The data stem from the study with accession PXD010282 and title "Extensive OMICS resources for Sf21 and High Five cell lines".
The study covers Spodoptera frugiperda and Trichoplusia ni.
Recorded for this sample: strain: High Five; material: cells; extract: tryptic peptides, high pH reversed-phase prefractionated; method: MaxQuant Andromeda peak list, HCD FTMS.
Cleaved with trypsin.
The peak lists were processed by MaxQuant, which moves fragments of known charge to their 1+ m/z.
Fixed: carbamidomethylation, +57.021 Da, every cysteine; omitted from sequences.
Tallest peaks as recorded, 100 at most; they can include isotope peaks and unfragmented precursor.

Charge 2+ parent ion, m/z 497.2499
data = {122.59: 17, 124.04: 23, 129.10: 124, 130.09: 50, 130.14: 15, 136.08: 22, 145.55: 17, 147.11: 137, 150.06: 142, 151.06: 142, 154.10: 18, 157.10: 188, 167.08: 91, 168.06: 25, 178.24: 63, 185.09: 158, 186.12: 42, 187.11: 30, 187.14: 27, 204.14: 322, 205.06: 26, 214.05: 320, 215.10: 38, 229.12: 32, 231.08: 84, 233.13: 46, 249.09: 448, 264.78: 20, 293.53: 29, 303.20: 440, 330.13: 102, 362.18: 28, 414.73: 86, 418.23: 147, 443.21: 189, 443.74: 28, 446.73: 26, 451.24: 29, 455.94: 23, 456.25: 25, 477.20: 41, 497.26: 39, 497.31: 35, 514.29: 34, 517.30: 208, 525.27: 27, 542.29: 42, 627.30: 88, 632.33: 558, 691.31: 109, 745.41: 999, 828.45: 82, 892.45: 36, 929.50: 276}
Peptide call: TM(+15.99)IDVDVGK, secure
Calculated mass: 992.4848 Da | Share of listed intensity explained: 73% | Bond coverage: 8 of 8 | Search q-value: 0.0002 | Neutral mass: 992.485 Da
Peak identities:
129.10 → y1-H2O
130.09 → y1-NH3
147.11 → y1
157.10 → internal VG
185.09 → b2-CH4SO
186.12 → y2-H2O
187.11 → y2-NH3
204.14 → y2
215.10 → internal DV
229.12 → internal ID
231.08 → b2-H2O
249.09 → b2
303.20 → y3
330.13 → internal DVD
362.18 → b3
414.73 → y8-CH4SO++
418.23 → y4
443.21 → internal IDVD
446.73 → y8++
477.20 → b4
517.30 → y5
627.30 → b6-CH4SO
632.33 → y6
745.41 → y7
828.45 → y8-CH4SO
892.45 → y8